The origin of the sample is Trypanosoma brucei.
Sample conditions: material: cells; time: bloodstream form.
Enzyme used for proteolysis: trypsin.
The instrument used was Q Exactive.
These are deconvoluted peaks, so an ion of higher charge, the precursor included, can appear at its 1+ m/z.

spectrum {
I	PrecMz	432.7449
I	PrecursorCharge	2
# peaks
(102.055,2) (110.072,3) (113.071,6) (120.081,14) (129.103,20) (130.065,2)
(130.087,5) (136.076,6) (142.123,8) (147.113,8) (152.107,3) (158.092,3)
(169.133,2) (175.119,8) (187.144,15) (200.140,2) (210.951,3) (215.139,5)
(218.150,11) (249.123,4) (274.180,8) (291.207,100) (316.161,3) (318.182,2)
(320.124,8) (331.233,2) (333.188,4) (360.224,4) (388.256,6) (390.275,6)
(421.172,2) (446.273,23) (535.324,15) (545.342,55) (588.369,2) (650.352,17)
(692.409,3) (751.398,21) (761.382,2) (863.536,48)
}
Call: LTDFGLAK - 99%
Elemental formula: C40H65N9O12 | Theoretical neutral mass: 863.4753 Da | Mass error: -0.0 ppm | Explained intensity: 34% | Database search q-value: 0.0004 | Measured neutral mass: 863.475 Da | Order not fixed by the main ion series: none
Interpreted peaks: {"751.40": "y7", "129.10": "y1-H2O", "650.35": "y6", "535.32": "y5", "187.14": "a2", "120.08": "imm(F)", "218.15": "y2", "320.12": "internal DFG", "147.11": "y1", "388.26": "y4", "130.09": "y1-NH3", "215.14": "b2", "421.17": "internal TDFG", "318.18": "internal FGL", "331.23": "y3", "200.14": "y2-H2O"}